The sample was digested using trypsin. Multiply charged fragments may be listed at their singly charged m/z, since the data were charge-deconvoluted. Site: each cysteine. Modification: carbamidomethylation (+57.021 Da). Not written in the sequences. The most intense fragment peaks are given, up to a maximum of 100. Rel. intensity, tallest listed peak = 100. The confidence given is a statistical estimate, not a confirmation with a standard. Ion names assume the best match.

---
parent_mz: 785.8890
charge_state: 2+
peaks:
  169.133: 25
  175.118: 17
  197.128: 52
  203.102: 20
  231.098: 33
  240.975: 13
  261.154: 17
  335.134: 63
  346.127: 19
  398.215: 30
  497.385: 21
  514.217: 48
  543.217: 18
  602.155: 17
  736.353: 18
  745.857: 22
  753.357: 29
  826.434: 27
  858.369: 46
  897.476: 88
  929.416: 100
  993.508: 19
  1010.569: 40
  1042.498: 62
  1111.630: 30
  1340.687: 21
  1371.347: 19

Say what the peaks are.
ion	m/z
y2+ +NK	261.15
y3+ +H	398.22
y7+	826.43
y8+ +A	897.48
y9+ +L	1010.57
y10+ +T	1111.63
y12+ +DN	1340.69
b2+ +TE	231.10
b3+ +D	346.13
a2+	203.10

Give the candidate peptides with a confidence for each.
TEDNTLASDIIHNK - high, 99%

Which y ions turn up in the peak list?
y2, y3, y7, y8, y9, y10 and y12.